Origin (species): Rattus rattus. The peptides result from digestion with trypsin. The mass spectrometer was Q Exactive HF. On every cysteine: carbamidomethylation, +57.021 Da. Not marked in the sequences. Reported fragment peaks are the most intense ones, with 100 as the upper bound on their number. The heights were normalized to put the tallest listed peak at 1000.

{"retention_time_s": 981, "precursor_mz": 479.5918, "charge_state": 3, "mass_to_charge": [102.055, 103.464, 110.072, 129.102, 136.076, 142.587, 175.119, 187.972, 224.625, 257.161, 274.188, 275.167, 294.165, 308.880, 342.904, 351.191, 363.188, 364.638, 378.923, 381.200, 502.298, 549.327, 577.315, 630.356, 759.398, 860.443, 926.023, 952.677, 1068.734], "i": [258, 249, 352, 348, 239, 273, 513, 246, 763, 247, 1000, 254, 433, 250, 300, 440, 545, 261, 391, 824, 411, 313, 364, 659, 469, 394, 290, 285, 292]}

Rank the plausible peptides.
  RHSPVTEGAVEVR | 0.99

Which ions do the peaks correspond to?
y1 (175.12) | y2 (274.19) | y4 (502.30) | y6 (630.36) | y7 (759.40) | y8 (860.44) | b2 (294.17) | b3 (381.20) | b5 (577.32) | y2-NH3 (257.16) | b3-H2O (363.19) | a5 (549.33) | imm. E (102.06) | imm. H (110.07)